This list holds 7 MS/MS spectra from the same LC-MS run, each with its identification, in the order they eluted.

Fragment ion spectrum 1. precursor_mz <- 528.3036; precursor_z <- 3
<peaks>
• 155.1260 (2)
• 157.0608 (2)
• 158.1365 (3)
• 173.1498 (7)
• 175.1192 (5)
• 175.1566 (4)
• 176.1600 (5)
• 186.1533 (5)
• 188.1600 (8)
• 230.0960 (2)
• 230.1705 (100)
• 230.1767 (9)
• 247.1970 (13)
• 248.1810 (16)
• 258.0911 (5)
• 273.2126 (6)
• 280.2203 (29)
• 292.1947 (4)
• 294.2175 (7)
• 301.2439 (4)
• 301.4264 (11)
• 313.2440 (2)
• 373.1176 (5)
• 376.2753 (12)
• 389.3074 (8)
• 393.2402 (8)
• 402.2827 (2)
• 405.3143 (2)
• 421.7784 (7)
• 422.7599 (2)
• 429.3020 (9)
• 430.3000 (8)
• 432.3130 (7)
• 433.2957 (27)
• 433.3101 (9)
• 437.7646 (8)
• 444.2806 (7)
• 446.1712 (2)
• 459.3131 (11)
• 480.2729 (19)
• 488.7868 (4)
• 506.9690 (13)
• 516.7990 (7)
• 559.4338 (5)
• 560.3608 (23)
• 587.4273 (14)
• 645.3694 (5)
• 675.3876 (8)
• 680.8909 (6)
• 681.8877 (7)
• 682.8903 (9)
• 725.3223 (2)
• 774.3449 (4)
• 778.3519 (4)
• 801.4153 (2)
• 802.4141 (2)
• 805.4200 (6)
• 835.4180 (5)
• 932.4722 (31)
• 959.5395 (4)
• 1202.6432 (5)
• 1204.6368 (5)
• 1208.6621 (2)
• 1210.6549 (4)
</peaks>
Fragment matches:
m/z 376.2753: y(1)
m/z 587.4273: b(1)
m/z 294.2175: b(1) 2+
m/z 422.7599: b(3) 2+
m/z 959.5395: b(4)
m/z 480.2729: b(4) 2+
m/z 459.3131: y(2)-CH4SO
m/z 560.3608: y(3)-CH4SO
m/z 675.3876: y(4)-CH4SO
m/z 835.4180: y(5)-CH4SO
m/z 932.4722: y(6)-CH4SO
m/z 559.4338: a(1)
m/z 506.9690: parent-CH4SO 3+
m/z 230.1705: whole tag
Top hit: [TMT6plex]-K[TMT6plex]PC[Carbamidomethyl]DTM[Oxidation]K[TMT6plex]
Estimated probability: 0.90
Modifications: a TMT 6/10/11-plex tag on the N-terminus, a TMT 6/10/11-plex tag on K1, carbamidomethylation on C3, oxidation on M6 and a TMT 6/10/11-plex tag on K7 | Matched intensity: 44% | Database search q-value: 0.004 | Measured neutral mass: 1581.889 Da | Order not shown by the fragments: P2-C3, T5-M6

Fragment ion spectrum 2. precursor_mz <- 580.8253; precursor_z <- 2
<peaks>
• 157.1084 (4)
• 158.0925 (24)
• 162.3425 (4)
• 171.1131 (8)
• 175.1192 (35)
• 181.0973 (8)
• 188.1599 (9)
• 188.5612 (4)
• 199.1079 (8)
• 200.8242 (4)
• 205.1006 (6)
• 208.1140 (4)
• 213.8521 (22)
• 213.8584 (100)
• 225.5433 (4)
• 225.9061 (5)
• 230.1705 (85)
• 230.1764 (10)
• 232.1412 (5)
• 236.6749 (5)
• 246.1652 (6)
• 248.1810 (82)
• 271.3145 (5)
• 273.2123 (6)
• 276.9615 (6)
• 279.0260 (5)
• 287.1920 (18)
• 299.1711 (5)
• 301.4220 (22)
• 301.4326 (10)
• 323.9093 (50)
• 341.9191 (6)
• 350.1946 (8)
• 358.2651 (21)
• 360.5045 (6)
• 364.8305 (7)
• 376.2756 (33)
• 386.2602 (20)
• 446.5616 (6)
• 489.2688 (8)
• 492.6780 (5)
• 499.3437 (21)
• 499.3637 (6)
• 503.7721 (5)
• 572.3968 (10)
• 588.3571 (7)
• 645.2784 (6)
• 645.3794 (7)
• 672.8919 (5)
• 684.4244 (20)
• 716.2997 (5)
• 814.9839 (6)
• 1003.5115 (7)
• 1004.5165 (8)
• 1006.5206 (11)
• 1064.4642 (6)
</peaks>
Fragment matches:
m/z 175.1192: y(1)
m/z 232.1412: y(2)
m/z 287.1920: b(1)
m/z 386.2602: b(2)
m/z 499.3437: b(3)
m/z 684.4244: b(5)
m/z 157.1084: y(1)-H2O
m/z 158.0925: y(1)-NH3
m/z 645.2784: y(6)-NH3
m/z 358.2651: a(2)
m/z 299.1711: int(LQG)
m/z 230.1705: whole tag
Top hit: [TMT6plex]-GVLQGMNGR
Estimated probability: 0.98
Modifications: a TMT 6/10/11-plex tag on the N-terminus | Matched intensity: 32% | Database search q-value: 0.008 | Measured neutral mass: 1159.636 Da | Order not shown by the fragments: Q4-G5, M6-N7

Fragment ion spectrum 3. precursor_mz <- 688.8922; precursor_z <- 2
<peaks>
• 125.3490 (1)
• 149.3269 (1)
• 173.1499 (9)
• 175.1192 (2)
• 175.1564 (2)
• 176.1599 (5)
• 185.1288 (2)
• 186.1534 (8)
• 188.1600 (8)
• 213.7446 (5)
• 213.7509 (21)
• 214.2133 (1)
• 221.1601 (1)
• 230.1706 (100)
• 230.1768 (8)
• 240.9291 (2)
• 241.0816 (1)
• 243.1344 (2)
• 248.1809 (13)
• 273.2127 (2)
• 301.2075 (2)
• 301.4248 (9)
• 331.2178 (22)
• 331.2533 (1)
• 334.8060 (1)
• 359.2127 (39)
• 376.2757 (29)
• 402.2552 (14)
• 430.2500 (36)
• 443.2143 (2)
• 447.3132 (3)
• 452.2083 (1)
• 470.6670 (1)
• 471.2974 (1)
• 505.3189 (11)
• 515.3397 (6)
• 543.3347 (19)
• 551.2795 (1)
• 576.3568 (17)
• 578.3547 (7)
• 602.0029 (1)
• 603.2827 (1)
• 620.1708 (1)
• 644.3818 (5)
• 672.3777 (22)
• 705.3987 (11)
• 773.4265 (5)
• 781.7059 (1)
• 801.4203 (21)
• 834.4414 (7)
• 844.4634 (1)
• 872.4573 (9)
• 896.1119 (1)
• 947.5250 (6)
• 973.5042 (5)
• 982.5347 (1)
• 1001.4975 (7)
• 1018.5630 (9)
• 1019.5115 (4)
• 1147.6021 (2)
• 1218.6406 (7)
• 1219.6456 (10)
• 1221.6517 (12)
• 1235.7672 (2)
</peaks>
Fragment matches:
m/z 376.2757: y(1)
m/z 505.3189: y(2)
m/z 576.3568: y(3)
m/z 705.3987: y(4)
m/z 834.4414: y(5)
m/z 947.5250: y(6)
m/z 1018.5630: y(7)
m/z 359.2127: b(1)
m/z 430.2500: b(2)
m/z 543.3347: b(3)
m/z 672.3777: b(4)
m/z 801.4203: b(5)
m/z 872.4573: b(6)
m/z 1001.4975: b(7)
m/z 331.2178: a(1)
m/z 402.2552: a(2)
m/z 515.3397: a(3)
m/z 644.3818: a(4)
m/z 773.4265: a(5)
m/z 844.4634: a(6)
m/z 973.5042: a(7)
m/z 185.1288: int(AL)
m/z 243.1344: int(LE)
m/z 443.2143: int(ALEE)
m/z 230.1706: whole tag
Top hit: [TMT6plex]-EALEEAEK[TMT6plex]
Estimated probability: 0.99
Modifications: a TMT 6/10/11-plex tag on the N-terminus and a TMT 6/10/11-plex tag on K8 | Matched intensity: 71% | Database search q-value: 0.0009 | Measured neutral mass: 1375.770 Da | Order not shown by the fragments: none

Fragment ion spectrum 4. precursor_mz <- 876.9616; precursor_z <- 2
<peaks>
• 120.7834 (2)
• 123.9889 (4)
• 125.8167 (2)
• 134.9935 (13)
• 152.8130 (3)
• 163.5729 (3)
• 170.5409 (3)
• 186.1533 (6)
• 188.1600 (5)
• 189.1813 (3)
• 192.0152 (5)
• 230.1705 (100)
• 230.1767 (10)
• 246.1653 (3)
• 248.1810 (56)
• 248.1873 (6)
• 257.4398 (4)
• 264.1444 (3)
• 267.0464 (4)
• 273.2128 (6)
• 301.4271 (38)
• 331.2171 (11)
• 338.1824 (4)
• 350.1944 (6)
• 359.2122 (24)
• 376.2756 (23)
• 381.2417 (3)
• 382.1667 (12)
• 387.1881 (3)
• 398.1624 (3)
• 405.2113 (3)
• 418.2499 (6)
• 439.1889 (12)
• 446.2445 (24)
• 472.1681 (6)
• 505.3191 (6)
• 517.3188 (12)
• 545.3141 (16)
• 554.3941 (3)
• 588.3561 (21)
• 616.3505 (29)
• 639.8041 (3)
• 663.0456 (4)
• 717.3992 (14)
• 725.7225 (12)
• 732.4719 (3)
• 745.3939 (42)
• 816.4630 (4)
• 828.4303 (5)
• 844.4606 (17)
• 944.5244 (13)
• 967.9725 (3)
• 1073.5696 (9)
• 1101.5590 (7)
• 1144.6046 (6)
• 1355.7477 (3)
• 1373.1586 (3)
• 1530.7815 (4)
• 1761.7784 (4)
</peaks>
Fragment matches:
m/z 376.2756: y(1)
m/z 505.3191: y(2)
m/z 359.2122: b(1)
m/z 446.2445: b(2)
m/z 545.3141: b(3)
m/z 616.3505: b(4)
m/z 745.3939: b(5)
m/z 844.4606: b(6)
m/z 1101.5590: b(8)
m/z 944.5244: y(6)-CH4SO
m/z 1144.6046: y(8)-CH4SO
m/z 331.2171: a(1)
m/z 418.2499: a(2)
m/z 517.3188: a(3)
m/z 588.3561: a(4)
m/z 717.3992: a(5)
m/z 816.4630: a(6)
m/z 1073.5696: a(8)
m/z 387.1881: int(SVAE)
m/z 230.1705: whole tag
Top hit: [TMT6plex]-ESVAEVQEM[Oxidation]EK[TMT6plex]
Estimated probability: 0.99
Modifications: a TMT 6/10/11-plex tag on the N-terminus, oxidation on M9 and a TMT 6/10/11-plex tag on K11 | Matched intensity: 59% | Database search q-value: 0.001 | Measured neutral mass: 1751.909 Da | Order not shown by the fragments: Q7-E8

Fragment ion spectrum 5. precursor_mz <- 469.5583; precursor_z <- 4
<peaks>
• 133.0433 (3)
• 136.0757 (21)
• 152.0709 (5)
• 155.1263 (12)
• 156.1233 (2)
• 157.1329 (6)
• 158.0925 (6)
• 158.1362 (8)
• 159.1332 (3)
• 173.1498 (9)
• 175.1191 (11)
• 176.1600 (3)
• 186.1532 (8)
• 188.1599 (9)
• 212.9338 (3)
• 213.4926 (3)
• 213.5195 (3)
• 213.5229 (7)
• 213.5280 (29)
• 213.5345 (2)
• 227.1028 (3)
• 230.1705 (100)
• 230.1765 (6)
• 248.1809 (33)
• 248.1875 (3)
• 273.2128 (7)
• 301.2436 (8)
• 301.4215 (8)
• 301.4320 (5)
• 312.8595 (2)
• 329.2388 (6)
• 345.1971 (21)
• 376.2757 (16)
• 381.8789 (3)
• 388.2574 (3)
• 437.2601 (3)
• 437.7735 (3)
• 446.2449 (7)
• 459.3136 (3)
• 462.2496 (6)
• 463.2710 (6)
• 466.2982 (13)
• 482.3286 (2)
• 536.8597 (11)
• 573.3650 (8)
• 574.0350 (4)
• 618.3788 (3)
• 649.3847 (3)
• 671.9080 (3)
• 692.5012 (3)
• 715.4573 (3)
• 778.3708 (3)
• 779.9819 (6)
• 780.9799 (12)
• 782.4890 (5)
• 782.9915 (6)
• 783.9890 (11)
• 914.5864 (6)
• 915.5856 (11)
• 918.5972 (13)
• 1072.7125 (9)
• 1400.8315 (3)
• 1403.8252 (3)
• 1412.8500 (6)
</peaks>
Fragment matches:
m/z 376.2757: y(1)
m/z 1072.7125: y(5)
m/z 536.8597: y(5) 2+
m/z 345.1971: b(1)
m/z 446.2449: b(2)
m/z 230.1705: whole tag
Top hit: [TMT6plex]-DTK[TMT6plex]PELK[TMT6plex]K[TMT6plex]
Estimated probability: 0.90
Modifications: a TMT 6/10/11-plex tag on the N-terminus, a TMT 6/10/11-plex tag on K3, a TMT 6/10/11-plex tag on K7 and a TMT 6/10/11-plex tag on K8 | Matched intensity: 30% | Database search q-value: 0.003 | Measured neutral mass: 1874.204 Da | Order not shown by the fragments: P4-K7

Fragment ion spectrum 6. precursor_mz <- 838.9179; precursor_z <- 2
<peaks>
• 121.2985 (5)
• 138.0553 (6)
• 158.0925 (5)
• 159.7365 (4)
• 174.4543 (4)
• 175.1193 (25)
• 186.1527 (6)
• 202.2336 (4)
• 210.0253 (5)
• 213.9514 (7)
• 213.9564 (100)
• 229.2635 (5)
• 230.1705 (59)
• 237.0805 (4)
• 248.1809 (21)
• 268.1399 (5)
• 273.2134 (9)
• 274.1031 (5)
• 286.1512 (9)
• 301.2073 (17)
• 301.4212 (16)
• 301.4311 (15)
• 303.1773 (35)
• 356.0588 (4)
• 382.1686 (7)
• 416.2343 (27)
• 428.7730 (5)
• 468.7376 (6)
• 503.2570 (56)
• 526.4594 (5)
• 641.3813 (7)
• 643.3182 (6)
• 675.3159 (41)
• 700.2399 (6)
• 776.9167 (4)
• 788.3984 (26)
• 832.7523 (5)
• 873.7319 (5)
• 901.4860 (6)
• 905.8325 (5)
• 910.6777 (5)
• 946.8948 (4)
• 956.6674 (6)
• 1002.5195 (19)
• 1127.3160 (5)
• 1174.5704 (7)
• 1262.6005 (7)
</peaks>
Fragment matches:
m/z 175.1193: y(1)
m/z 303.1773: y(2)
m/z 503.2570: y(4)
m/z 1002.5195: y(9)
m/z 301.2073: b(1)
m/z 416.2343: b(2)
m/z 675.3159: b(5)
m/z 788.3984: b(6)
m/z 901.4860: b(7)
m/z 1174.5704: b(10)
m/z 158.0925: y(1)-NH3
m/z 286.1512: y(2)-NH3
m/z 273.2134: a(1)
m/z 274.1031: int(SAD)
m/z 230.1705: whole tag
Top hit: [TMT6plex]-ADGSDLISADAEQR
Estimated probability: 0.99
Modifications: a TMT 6/10/11-plex tag on the N-terminus | Matched intensity: 53% | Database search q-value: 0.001 | Measured neutral mass: 1675.821 Da | Order not shown by the fragments: G3-D5, S8-D10, A11-E12

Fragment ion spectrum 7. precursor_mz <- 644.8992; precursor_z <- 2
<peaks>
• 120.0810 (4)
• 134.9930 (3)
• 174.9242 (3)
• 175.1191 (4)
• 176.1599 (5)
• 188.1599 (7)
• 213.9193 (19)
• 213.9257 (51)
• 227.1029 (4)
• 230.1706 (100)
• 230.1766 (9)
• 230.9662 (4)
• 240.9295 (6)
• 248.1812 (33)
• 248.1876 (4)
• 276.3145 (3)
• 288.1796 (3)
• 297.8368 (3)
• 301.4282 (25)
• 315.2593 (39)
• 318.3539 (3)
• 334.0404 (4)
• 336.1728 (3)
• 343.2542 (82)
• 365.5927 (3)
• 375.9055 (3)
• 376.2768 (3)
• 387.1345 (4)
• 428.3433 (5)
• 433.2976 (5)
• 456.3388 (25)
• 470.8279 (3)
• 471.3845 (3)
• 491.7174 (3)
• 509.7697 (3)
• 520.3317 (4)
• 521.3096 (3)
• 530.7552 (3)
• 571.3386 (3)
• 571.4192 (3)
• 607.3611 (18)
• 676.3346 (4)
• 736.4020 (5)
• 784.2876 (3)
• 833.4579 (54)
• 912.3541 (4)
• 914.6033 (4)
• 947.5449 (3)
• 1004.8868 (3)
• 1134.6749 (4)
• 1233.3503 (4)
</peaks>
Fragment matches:
m/z 376.2768: y(1)
m/z 433.2976: y(2)
m/z 520.3317: y(3)
m/z 607.3611: y(4)
m/z 736.4020: y(5)
m/z 833.4579: y(6)
m/z 343.2542: b(1)
m/z 456.3388: b(2)
m/z 315.2593: a(1)
m/z 428.3433: a(2)
m/z 230.1706: whole tag
Top hit: [TMT6plex]-LIPESSGK[TMT6plex]
Estimated probability: 0.99
Modifications: a TMT 6/10/11-plex tag on the N-terminus and a TMT 6/10/11-plex tag on K8 | Matched intensity: 56% | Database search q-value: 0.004 | Measured neutral mass: 1287.784 Da | Order not shown by the fragments: none

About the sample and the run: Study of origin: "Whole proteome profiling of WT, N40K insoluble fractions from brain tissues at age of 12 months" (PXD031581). Species of origin: Mus musculus. Recorded for this sample: run type: fraction series; material: hippocampus; time: 12 months of age; extract: RIPA-insoluble fraction (8 M urea, 2% SDS); tmt mix: wild type and N40K transgenic; fraction: 15. Peptides were generated by digestion with trypsin. Acquisition: HCD on Q Exactive HF.